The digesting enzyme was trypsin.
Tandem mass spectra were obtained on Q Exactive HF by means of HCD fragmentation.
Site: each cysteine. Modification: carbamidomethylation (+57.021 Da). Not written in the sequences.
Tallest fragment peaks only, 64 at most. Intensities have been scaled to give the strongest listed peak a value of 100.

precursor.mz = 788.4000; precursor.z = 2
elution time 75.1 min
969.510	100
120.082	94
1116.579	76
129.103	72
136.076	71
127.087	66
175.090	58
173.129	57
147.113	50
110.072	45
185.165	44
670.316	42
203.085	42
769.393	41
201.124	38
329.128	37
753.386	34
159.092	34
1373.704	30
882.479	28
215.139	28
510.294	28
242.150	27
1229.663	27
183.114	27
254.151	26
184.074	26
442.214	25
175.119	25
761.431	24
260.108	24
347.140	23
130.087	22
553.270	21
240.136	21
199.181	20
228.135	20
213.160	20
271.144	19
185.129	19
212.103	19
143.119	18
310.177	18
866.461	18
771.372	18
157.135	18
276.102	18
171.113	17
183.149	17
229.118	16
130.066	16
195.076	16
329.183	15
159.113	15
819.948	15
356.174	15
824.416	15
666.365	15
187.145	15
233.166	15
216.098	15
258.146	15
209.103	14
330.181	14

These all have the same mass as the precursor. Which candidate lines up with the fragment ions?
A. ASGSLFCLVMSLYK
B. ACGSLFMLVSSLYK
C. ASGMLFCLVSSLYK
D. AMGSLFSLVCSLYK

D fits best. Number of matched b and y ions: 4 for A, 3 for B, 8 for C and 11 for D.

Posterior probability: 99%
Peak assignments: 120.082 imm. F, 129.103 y1-H2O, 130.087 y1-NH3, 136.076 imm. Y, 147.113 y1, 173.129 int SL-CO, 175.090 a2, 183.114 int SL-H2O, 185.165 int LV-CO, 201.124 int SL, 203.085 b2, 213.160 int LV, 240.136 int GSL-H2O, 258.146 int GSL, 260.108 b3, 276.102 int MGS, 310.177 y2, 329.128 b4-H2O, 347.140 b4, 442.214 b5-H2O, 510.294 y4, 769.393 y6, 882.479 y7, 969.510 y8, 1116.579 y9, 1229.663 y10